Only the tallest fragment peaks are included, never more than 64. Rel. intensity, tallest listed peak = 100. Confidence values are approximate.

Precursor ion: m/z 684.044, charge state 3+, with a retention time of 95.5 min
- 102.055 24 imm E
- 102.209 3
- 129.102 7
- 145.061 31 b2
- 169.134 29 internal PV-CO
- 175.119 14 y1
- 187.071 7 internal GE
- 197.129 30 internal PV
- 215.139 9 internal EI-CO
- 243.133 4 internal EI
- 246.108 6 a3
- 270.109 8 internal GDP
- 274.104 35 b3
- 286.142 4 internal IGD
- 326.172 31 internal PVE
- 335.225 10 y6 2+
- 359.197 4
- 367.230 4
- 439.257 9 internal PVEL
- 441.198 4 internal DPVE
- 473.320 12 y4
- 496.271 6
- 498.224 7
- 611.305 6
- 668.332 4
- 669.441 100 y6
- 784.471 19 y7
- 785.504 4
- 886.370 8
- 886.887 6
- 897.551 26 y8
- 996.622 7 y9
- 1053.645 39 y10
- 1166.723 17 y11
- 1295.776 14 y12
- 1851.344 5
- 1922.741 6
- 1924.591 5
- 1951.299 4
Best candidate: SGEIGDPVELGVIDPVAVKR (prob. 99%)
Formula: C90H152N24O30
Theoretical neutral mass: 2049.1106 Da
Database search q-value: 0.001
Source protein: Thermosome subunit 3 (cct3, Q9HHA2)
Location: 482-501
Organism: Haloferax volcanii
Neutral mass: 2049.110 Da

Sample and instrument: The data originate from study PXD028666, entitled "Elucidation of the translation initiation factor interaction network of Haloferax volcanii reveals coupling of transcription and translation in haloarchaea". Sample species: Haloferax volcanii. Sample conditions: material: cytoplasmic extract, nickel affinity eluate; extract: His6-tag co-affinity isolation, tryptic digest. Protease: trypsin. The spectra come from LTQ Orbitrap Velos, and fragmentation was by HCD.